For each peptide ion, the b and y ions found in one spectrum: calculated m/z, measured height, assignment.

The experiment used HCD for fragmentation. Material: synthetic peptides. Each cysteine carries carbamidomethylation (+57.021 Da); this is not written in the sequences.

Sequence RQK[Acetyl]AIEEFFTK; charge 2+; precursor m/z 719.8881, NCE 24
147.11	43	y1
248.16	88	y2
395.23	39	y3
449.24	26	b7^2
522.78	34	b8^2
542.30	43	y4
596.31	18	b9^2
639.39	21	b5
646.84	56	b10^2
671.34	25	y5
768.44	42	b6
897.48	89	b7
1044.55	84	b8
1191.62	100	b9
1292.66	67	b10

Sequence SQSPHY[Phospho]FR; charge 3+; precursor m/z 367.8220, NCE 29
175.12	10	y1
216.10	10	b2
322.19	19	y2
351.64	100	y4^2
400.17	59	y5^2
443.68	9	y6^2
565.22	63	y3
702.28	42	y4
799.33	11	y5

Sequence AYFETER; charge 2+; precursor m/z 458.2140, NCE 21
175.12	1	y1
235.11	39	b2
304.16	1	y2
341.16	20	y5^2
382.18	5	b3
405.21	11	y3
422.70	10	y6^2
511.22	1	b4
534.25	24	y4
681.32	100	y5
844.38	3	y6

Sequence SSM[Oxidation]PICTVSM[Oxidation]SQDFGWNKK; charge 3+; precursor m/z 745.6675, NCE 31
147.11	22	y1
175.07	6	b2
275.21	5	y2
322.11	15	b3
389.25	13	y3
390.21	6	y6^2
555.27	5	y9^2
575.33	7	y4
632.35	17	y5
672.31	10	y11^2
721.84	10	y12^2
772.36	11	y13^2
779.42	24	y6
852.38	43	y14^2
894.45	16	y7
908.92	11	y15^2
957.45	100	y16^2
1022.51	4	y8
1109.54	17	y9
1256.57	9	y10
1343.60	17	y11
1543.72	4	y13

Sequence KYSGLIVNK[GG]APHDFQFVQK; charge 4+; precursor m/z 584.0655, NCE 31
147.11	9	y1
261.16	2	y4^2
275.17	12	y2
292.17	4	b2
331.70	1	b6^2
374.24	6	y3
379.20	2	b3
436.22	9	b4
486.92	2	y11^3
521.31	23	y4
524.76	18	y8^2
524.94	6	y12^3
549.30	100	b5
557.96	10	y13^3
559.32	3	b9^2
573.29	20	y9^2
608.81	17	y10^2
649.37	4	y5
662.39	86	b6
729.88	34	y11^2
761.46	9	b7
786.90	92	y12^2
796.44	9	y6
836.43	56	y13^2
875.50	2	b8
892.98	6	y14^2
906.97	2	b15^2
911.46	8	y7
980.51	1	b16^2
1048.52	4	y8
1145.57	31	y9
1216.61	10	y10

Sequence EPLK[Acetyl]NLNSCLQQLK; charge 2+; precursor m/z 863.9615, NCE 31
147.11	19	y1
227.10	8	b2
260.20	22	y2
388.26	26	y3
426.23	1	b7^2
469.75	1	b8^2
510.29	8	b4
516.31	25	y4
624.34	4	b5
629.40	22	y5
694.37	6	y11^2
737.42	4	b6
789.43	24	y6
799.44	12	y13^2
851.46	3	b7
876.46	54	y7
938.49	1	b8
990.50	86	y8
1098.52	3	b9
1103.59	51	y9
1211.61	3	b10
1217.63	100	y10
1339.67	1	b11
1387.74	23	y11
1500.82	7	y12

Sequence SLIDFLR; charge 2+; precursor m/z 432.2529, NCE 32
175.12	12	y1
201.12	26	b2
288.20	3	y2
435.27	47	y3
550.30	65	y4
663.38	100	y5
776.47	3	y6

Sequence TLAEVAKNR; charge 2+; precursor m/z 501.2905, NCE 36
175.12	11	y1
215.14	42	b2
286.18	11	b3
289.16	5	y2
294.18	4	y5^2
358.71	4	y6^2
394.22	16	y7^2
415.22	5	b4
417.26	11	y3
450.77	5	y8^2
488.29	36	y4
587.36	41	y5
716.40	36	y6
787.44	100	y7
900.53	2	y8

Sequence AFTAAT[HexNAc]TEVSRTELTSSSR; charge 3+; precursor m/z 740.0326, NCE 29
175.12	8	y1
219.11	49	b2
320.16	22	b3
391.20	6	b4
436.22	6	y4
562.29	8	y10^2
611.82	23	y11^2
650.35	19	y6
676.34	23	y12^2
726.87	40	y13^2
878.93	22	y14^2
914.45	37	y15^2
949.97	31	y16^2
1000.49	100	y17^2

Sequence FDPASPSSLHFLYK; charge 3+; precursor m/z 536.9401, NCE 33
147.11	28	y1
263.10	54	b2
310.18	30	y2
354.20	14	y5^2
360.16	1	b3
410.74	1	y6^2
423.26	12	y3
497.77	10	y8^2
546.30	100	y9^2
570.33	25	y4
589.81	80	y10^2
625.33	17	y11^2
673.86	38	y12^2
707.39	25	y5
820.47	7	y6
907.50	14	y7
994.54	22	y8
1091.59	54	y9
1178.62	25	y10
1249.66	10	y11

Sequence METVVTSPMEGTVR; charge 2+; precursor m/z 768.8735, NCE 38
175.12	46	y1
261.09	67	b2
274.19	3	y2
362.14	46	b3
432.26	25	y4
461.21	5	b4
561.30	3	y5
692.34	3	y6
789.39	50	y7
876.42	50	y8
977.47	100	y9
1076.54	67	y10
1175.61	14	y11
1276.66	11	y12

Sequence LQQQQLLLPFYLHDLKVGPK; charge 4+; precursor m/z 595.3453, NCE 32
242.15	4	b2
244.17	3	y2
301.19	6	y3
370.21	11	b3
400.26	4	y4
447.26	5	y8^2
471.93	16	y12^3
498.27	5	b4
503.81	2	y9^2
528.35	2	y5
585.34	11	y10^2
626.33	24	b5
641.43	5	y6
658.87	11	y11^2
707.40	100	y12^2
739.41	22	b6
756.46	8	y7
763.94	20	y13^2
820.48	8	y14^2
852.49	10	b7
877.02	2	y15^2
893.52	15	y8
1006.60	6	y9
1169.67	4	y10
1316.74	1	y11
1413.79	1	y12

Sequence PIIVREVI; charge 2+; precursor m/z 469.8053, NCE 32
132.10	3	y1
211.14	20	b2
324.23	3	b3
354.72	5	b6^2
404.26	2	b7^2
516.31	5	y4
615.38	29	y5
708.44	4	b6
728.47	100	y6
807.51	3	b7
841.55	38	y7